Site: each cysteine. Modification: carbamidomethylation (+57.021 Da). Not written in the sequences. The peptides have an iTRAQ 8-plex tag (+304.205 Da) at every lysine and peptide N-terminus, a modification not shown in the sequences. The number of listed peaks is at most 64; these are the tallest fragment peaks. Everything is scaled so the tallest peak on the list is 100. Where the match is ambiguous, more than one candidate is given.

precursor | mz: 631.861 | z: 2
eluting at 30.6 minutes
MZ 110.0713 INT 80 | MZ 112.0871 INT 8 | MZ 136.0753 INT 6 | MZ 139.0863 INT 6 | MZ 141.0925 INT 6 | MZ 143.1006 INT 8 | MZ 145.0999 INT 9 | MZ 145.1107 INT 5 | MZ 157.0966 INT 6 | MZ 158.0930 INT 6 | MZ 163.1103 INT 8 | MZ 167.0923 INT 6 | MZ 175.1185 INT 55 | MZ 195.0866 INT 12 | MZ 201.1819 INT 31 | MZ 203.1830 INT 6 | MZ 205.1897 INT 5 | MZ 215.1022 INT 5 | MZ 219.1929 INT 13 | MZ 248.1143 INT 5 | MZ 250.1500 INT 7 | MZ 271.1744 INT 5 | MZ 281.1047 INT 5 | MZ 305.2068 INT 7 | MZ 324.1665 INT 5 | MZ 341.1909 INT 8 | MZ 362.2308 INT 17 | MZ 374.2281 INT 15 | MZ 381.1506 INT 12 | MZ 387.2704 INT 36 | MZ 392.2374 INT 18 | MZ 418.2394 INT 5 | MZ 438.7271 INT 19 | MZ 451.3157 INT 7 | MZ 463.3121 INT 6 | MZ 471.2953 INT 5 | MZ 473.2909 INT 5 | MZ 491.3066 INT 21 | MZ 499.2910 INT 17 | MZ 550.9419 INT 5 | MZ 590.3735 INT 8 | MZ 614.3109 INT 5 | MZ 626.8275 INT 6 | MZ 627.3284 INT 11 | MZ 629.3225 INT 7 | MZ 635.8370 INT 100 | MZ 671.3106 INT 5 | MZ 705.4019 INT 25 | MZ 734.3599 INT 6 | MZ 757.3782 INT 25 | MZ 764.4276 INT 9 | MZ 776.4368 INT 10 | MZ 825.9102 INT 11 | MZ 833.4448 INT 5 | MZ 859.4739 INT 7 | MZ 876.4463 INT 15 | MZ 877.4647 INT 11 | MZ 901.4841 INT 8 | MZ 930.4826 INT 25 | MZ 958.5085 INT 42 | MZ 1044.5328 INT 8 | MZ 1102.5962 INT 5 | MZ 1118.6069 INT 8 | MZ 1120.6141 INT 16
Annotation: 175.1185 y1 +R, 387.2704 y3 +VL, 764.4276 y6 +VYD, 901.4841 y7 +H, 362.2308 b1 +G, 499.2910 b2 +H, 876.4463 b5 +VYD, 438.7271 b5^2, 158.0930 y1-17, 271.1744 y2-17, 471.2953 a2, 110.0713 imm(H), 112.0871 imm(R-17), 136.0753 imm(Y)
Match: GHVYDVLR, 85%; else another sequence or form, 15%
Chemical formula: C50[13C]7H91N16[15N]O15
Protein match: Malic enzyme (C7M84_009761, A0A423T5V2)
Location: 186-193
Observed mass: 1261.707 Da

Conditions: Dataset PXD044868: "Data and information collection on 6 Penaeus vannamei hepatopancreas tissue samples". The biological material was derived from Penaeus vannamei. Experimental condition: material: hepatopancreas; treatment: white spot syndrome virus infection; time: 12 h post infection. Cleaved with trypsin. For these measurements the instrument was Q Exactive HF.